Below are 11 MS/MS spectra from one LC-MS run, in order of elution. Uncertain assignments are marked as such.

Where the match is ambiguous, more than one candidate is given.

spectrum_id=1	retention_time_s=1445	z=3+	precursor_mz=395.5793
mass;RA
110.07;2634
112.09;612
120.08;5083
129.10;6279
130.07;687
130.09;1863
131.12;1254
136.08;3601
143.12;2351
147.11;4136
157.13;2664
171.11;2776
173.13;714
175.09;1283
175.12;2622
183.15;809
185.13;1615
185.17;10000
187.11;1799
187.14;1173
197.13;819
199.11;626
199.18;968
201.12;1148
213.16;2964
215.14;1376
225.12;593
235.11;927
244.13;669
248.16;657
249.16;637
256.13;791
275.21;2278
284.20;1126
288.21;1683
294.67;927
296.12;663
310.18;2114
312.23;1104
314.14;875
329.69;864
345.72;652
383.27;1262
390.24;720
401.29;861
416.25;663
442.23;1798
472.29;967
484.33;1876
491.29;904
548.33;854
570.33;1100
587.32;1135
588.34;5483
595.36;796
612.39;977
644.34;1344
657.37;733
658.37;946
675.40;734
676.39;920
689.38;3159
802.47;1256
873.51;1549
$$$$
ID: VIVAITPTDKK, high
Elemental formula: C54H97N13O16 | Calculated monoisotopic mass: 1183.7176 Da | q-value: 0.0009 | Neutral mass: 1183.716 Da
Peak identities:
185.17	a(2)
129.10	y(1)-H2O
588.34	y(5)
147.11	y(1)
689.38	y(6)
213.16	b(2)
275.21	y(2)
130.09	y(1)-NH3
187.11	y(3)-NH3(2+)
442.23	int(PTDK)
873.51	y(8)
383.27	b(4)
802.47	y(7)
284.20	int(IVA)
312.23	b(3)
570.33	y(5)-H2O
294.67	y(5)(2+)
491.29	y(4)
314.14	int(PTD)
390.24	y(3)
296.12	int(PTD-H2O)

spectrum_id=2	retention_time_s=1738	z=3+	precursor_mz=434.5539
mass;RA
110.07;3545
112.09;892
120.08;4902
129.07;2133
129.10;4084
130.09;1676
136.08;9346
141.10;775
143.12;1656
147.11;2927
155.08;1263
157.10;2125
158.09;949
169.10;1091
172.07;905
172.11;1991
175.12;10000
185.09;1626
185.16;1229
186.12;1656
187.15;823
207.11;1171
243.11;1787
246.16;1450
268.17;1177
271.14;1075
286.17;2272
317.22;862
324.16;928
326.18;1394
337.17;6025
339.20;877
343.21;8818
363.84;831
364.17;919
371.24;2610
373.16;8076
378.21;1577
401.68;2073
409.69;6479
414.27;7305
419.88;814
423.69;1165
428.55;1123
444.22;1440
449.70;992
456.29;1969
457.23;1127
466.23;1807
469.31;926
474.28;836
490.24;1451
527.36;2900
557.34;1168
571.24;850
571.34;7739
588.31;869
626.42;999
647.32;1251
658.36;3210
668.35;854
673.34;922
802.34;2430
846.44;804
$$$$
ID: VLHELDTLPAR, carrying a calcium ion in place of two protons (+37.947 Da) at an undetermined site, fairly high
Neutral mass: 1300.640 Da
Peak identities:
175.12	y(1)
343.21	y(3)
373.16	b(6)(2+)
110.07	immonium H
172.11	y(3)(2+)
456.29	y(4)
246.16	y(2)
326.18	y(3)-NH3
185.16	a(2)
557.34	y(5)
423.69	b(7)(2+)
428.55	precursor-H2O(3+)
158.09	y(1)-NH3
112.09	immonium R-NH3
363.84	y(9)(3+)

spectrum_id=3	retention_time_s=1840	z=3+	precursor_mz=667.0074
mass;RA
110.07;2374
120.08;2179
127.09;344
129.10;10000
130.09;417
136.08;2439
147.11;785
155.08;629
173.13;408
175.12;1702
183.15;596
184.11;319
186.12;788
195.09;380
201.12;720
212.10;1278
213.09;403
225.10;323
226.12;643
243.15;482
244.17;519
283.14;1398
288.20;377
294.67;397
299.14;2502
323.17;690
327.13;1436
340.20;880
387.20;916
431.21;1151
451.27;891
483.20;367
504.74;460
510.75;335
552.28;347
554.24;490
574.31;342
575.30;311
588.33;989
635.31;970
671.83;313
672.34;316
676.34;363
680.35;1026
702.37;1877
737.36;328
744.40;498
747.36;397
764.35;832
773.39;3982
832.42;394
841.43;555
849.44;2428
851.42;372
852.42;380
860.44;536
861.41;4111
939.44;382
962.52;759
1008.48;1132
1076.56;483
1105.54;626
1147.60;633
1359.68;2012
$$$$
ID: N(+0.98)GKPNKPDANLFNHYLR, medium; else NGKPN(+0.98)KPDANLFNHYLR, very low
These differ only in where the modification sits.
Neutral mass: 1998.000 Da
Peak identities, assuming the first:
136.08	immonium Y
849.44	y(6)
110.07	immonium H
120.08	immonium F
1359.68	y(11)
702.37	y(5)
175.12	y(1)
283.14	b(3)-H2O
680.35	y(11)(2+)
588.33	y(4)
451.27	y(3)
340.20	int(KPN)
962.52	y(7)
1147.60	y(9)
841.43	y(14)-NH3(2+)
744.40	y(12)(2+)
1076.56	y(8)
294.67	y(4)(2+)
832.42	y(6)-NH3
852.42	b(8)
288.20	y(2)
552.28	int(PNKPD)
574.31	y(9)(2+)
510.75	b(10)-NH3(2+)
671.83	y(11)-NH3(2+)

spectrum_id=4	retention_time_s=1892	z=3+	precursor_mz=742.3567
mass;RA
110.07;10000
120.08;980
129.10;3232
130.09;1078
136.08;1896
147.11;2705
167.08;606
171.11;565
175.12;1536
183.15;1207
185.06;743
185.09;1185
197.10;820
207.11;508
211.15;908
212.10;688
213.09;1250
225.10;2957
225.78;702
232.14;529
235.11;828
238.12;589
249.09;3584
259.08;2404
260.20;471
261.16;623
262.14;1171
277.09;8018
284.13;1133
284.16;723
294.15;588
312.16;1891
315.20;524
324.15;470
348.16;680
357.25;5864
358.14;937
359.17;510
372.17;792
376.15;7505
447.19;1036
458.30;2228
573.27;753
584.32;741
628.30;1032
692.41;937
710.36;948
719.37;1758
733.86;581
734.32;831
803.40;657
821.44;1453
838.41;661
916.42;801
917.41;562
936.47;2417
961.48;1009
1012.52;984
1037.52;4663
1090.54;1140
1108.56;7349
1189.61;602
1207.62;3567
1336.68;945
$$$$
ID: HSFLVSADM(+15.99)AHGVHPNFVDK with an M+1 precursor, medium
Neutral mass: 2224.048 Da (M+1 peak)
Peak identities:
110.07	immonium H
129.10	y(1)-H2O
225.10	b(2)
147.11	y(1)
719.37	y(6)
262.14	y(2)
130.09	y(1)-NH3
1012.52	y(9)
120.08	immonium F
197.10	a(2)
372.17	b(3)
573.27	int(PNFVD)
584.32	b(5)
359.17	int(PNF)

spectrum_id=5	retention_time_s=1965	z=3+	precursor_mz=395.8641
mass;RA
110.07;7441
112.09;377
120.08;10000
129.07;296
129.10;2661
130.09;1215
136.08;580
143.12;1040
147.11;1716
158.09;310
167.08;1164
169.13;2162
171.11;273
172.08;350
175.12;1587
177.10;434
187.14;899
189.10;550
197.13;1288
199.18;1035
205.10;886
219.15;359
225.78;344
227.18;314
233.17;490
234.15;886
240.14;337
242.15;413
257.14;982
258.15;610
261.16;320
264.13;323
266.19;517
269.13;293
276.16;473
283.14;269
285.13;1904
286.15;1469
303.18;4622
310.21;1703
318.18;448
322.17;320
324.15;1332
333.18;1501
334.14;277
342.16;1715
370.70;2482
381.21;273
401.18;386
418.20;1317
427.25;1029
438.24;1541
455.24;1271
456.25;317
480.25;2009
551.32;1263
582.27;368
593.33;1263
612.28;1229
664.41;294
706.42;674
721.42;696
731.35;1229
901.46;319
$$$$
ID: HFGLFS(-18.01)PDQR, medium
Neutral mass: 1184.570 Da
Peak identities:
120.08	immonium F
110.07	immonium H
303.18	y(2)
285.13	b(2)
342.16	b(3)
175.12	y(1)
286.15	y(2)-NH3
324.15	b(3)-H2O
418.20	y(3)
455.24	b(4)
731.35	y(6)
167.08	int(S(-18.01)P)
143.12	int(GL-CO)
427.25	a(4)
257.14	a(2)
205.10	int(FG)
233.17	int(LF-CO)
318.18	int(FGL)
177.10	int(FG-CO)
401.18	y(3)-NH3
112.09	immonium R-NH3
261.16	int(LF)
901.46	y(8)
158.09	y(1)-NH3
171.11	int(GL)

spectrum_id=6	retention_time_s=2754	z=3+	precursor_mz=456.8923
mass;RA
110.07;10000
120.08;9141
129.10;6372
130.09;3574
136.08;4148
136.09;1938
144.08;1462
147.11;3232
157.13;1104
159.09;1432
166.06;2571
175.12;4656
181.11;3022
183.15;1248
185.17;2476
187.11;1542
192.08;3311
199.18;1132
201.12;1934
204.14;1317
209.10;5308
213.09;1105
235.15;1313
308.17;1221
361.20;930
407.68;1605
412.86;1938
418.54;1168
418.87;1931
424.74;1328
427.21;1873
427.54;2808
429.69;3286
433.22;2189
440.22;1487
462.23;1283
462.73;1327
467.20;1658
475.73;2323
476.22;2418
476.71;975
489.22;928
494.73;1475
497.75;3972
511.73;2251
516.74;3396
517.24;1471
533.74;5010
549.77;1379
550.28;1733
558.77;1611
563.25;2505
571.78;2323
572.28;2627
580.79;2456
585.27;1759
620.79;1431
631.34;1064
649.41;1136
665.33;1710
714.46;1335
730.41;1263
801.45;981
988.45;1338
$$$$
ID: AHVLPTFFDVGK + a calcium ion in place of two protons (+37.947 Da) (site open), low
Neutral mass: 1367.655 Da
Peak identities:
110.07	immonium H
120.08	immonium F
129.10	y(1)-H2O
209.10	b(2)
533.74	b(9)(2+)
130.09	y(1)-NH3
147.11	y(1)
181.11	a(2)
572.28	y(10)-NH3(2+)
580.79	y(10)(2+)
571.78	y(10)-H2O(2+)
433.22	y(11)(3+)
187.11	y(2)-NH3
204.14	y(2)
308.17	b(3)

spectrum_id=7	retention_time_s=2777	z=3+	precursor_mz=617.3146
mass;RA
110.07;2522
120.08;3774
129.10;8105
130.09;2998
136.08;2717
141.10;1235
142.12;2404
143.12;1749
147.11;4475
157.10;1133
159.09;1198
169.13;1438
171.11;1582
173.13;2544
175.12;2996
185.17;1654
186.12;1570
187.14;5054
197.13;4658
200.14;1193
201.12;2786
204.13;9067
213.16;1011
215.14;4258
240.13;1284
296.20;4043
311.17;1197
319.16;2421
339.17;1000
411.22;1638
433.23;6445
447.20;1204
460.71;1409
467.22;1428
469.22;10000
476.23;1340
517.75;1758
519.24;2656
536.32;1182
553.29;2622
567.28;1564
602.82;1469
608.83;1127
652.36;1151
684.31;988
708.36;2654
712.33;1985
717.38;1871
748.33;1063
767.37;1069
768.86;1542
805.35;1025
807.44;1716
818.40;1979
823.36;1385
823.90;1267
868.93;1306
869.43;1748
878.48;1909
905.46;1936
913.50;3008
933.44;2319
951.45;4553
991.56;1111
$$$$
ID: ITVITQGADPVVVAEDGK plus a potassium ion in place of a proton (+37.956 Da), site not determined, fairly high
Neutral mass: 1848.922 Da
Peak identities:
204.13	y(2)
129.10	y(1)-H2O
187.14	a(2)
197.13	b(2)-H2O
147.11	y(1)
215.14	b(2)
296.20	b(3)-H2O
913.50	y(9)
130.09	y(1)-NH3
519.24	y(5)
319.16	y(3)
712.33	y(14)(2+)
818.40	y(16)(2+)
717.38	y(7)
869.43	y(17)(2+) iso1
186.12	y(2)-H2O
768.86	y(15)(2+)
868.93	y(17)(2+)

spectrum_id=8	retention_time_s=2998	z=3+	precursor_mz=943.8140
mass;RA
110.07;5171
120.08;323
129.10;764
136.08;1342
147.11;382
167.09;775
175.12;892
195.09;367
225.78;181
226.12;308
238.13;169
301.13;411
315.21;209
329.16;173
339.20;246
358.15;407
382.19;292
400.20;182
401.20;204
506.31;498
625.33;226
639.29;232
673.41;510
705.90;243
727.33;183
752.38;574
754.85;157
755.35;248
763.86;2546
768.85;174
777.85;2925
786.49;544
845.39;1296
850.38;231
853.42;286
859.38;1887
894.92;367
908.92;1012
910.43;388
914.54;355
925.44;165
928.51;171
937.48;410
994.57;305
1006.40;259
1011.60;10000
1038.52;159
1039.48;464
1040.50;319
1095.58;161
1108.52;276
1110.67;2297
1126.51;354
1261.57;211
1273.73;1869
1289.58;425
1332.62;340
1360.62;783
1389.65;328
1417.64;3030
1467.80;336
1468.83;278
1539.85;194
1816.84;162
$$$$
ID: GRDFYITGESYAGHYVPQLSQAIVR with an M+2 precursor, high
Elemental formula: C128H191N35O38 | Calculated monoisotopic mass: 2826.4089 Da | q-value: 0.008 | Neutral mass: 2828.420 Da (M+2 peak)
Peak identities:
1011.60	y(9)
110.07	immonium H
1417.64	b(13)
777.85	b(14)(2+)
1110.67	y(10)
859.38	b(15)(2+)
1273.73	y(11)
136.08	immonium Y
908.92	b(16)(2+)
175.12	y(1)
1360.62	b(12)
167.09	int(GH-CO)
752.38	b(6)
786.49	y(7)
673.41	y(6)
506.31	y(9)(2+)
1039.48	b(9)
1289.58	b(11)
301.13	int(HY)
937.48	precursor-NH3(3+)
910.43	b(8)
195.09	int(GH)
914.54	y(8)
1126.51	b(10)
1332.62	a(12)
1467.80	y(13)
1389.65	a(13)
120.08	immonium F
226.12	int(PQ)
994.57	y(9)-NH3
853.42	b(7)
1108.52	b(10)-H2O
339.20	int(PQL)
705.90	y(12)(2+)
639.29	b(5)
850.38	b(15)-H2O(2+)
625.33	int(PQLSQA)
768.85	b(14)-H2O(2+)
329.16	b(3)
1816.84	b(16)

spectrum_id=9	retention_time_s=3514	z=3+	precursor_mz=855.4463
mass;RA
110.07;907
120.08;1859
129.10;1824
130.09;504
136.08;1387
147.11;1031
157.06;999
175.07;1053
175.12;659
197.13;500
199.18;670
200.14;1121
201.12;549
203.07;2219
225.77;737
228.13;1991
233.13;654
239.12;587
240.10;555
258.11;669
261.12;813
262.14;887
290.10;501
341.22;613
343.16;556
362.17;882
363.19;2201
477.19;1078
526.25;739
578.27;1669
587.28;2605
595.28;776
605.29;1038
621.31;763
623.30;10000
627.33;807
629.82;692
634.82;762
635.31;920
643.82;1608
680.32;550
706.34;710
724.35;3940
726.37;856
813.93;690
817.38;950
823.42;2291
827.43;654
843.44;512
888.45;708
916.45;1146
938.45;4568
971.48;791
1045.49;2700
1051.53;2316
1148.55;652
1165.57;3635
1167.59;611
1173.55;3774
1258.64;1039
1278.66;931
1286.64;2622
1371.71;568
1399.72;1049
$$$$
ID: VAQIAASSFNIPLSAVFISD(-18.01)TSTDK, very low; else VAQIAASSFNIPLSAVFISDT(-18.01)STDK, very low; else VTTTIGFGSPNKANSYSVHGSALGAK, very low; else VAQIAASSFNIPLSAVFIS(-18.01)DTSTDK, very low
Neutral mass: 2563.317 Da
Peak identities, assuming the first:
1165.57	y(11)
363.19	y(3)
120.08	immonium F
129.10	y(1)-H2O
147.11	y(1)
262.14	y(2)
971.48	b(10)-H2O
1148.55	y(11)-NH3
130.09	y(1)-NH3

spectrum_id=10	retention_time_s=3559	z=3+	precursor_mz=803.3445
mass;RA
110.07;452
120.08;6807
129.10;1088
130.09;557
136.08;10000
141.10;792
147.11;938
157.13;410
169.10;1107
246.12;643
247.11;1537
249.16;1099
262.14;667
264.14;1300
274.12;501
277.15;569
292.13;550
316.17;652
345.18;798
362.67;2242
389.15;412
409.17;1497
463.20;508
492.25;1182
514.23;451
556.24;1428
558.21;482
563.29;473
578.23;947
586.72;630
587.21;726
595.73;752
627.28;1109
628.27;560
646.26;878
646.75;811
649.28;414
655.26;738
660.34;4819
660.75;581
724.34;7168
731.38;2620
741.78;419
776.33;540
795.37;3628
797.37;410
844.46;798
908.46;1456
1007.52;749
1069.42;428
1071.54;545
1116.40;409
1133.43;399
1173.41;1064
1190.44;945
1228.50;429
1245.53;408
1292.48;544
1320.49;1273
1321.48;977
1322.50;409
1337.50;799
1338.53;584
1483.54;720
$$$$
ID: QYNM(+15.99)DNTLDGFYIAPSFMDK plus a sodium ion in place of a proton (+21.982 Da), site not determined, fairly high
Neutral mass: 2407.012 Da
Peak identities:
136.08	immonium Y
724.34	y(6)
120.08	immonium F
795.37	y(7)
362.67	y(6)(2+)
908.46	y(8)
264.14	a(2)
1320.49	b(11)-NH3
627.28	y(5)
169.10	int(AP)
249.16	int(YI-CO)
129.10	y(1)-H2O
1173.41	b(10)-NH3
578.23	int(PSFMD)
1190.44	b(10)
147.11	y(1)
1337.50	b(11)
141.10	int(AP-CO)
1483.54	b(12)-NH3
262.14	y(2)
277.15	int(YI)
130.09	y(1)-NH3
292.13	b(2)
463.20	int(PSFM)
274.12	b(2)-H2O
1069.42	b(9)-CH4SO
389.15	b(3)-NH3
1116.40	b(9)-NH3
1133.43	b(9)

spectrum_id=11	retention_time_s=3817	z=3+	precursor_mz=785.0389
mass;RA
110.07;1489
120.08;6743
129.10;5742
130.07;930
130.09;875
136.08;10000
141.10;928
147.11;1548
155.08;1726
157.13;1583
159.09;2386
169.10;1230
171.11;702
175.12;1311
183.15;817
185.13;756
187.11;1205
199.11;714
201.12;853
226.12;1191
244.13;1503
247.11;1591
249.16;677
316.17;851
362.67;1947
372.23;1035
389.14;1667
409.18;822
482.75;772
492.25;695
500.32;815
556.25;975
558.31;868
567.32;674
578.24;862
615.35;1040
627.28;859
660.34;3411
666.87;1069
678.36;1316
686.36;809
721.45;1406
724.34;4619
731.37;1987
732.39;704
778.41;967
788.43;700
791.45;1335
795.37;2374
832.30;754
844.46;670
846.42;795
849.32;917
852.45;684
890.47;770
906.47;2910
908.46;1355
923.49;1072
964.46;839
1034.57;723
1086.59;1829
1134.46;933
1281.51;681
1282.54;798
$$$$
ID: QYNLDNTLDGFYIAPAFM(+15.99)DK with an M+1 precursor, medium; else QYNLDN(+0.98)TLDGFYIAPAFM(+15.99)DK, very low
The extra dalton could be deamidation or an isotope peak.
Neutral mass: 2352.095 Da (M+1 peak)
Peak identities, assuming the first:
136.08	immonium Y
120.08	immonium F
129.10	y(1)-H2O
724.34	y(6)
660.34	y(6)-CH4SO
795.37	y(7)
731.37	y(7)-CH4SO
362.67	y(6)(2+)
389.14	b(3)-NH3
147.11	y(1)
244.13	y(2)-H2O
908.46	y(8)
556.25	y(4)
130.09	y(1)-NH3
627.28	y(5)
316.17	int(PAF)
409.18	y(3)
844.46	y(8)-CH4SO

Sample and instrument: Protease: trypsin. The peptide ions were fragmented by HCD.